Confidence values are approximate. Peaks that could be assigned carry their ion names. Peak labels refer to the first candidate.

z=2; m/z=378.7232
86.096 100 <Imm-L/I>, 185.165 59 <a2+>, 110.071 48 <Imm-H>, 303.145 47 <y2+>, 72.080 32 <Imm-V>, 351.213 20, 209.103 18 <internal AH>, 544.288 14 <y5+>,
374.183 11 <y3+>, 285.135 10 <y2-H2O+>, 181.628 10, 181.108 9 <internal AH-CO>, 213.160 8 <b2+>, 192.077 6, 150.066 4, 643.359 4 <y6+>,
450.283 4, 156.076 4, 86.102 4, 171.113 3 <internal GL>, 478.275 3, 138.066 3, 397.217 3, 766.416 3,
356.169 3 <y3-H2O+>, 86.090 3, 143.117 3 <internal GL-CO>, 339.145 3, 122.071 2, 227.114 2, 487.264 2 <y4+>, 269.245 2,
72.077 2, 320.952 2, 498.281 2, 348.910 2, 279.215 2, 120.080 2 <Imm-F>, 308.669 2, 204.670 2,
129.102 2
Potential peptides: {"LVGLAHF": "very high, 99%"}
Chemical formula: C37H57N9O8; Calculated monoisotopic mass: 755.4330 Da; Error: -1.5 ppm; Explained intensity: 80%; Bond coverage: 5 of 6; Termini: one end was not made by the enzyme; Residues whose order the peaks leave open: H6-F7

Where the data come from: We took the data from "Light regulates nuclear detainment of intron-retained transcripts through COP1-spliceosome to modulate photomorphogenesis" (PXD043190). Species: Arabidopsis thaliana. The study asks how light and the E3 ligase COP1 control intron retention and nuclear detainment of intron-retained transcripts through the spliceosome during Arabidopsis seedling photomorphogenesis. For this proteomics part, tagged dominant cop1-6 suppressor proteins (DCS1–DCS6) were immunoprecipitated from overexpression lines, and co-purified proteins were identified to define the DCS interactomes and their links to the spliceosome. The enzyme used for digestion was trypsin. Peptides were fragmented with HCD and the spectra were recorded on Orbitrap Fusion.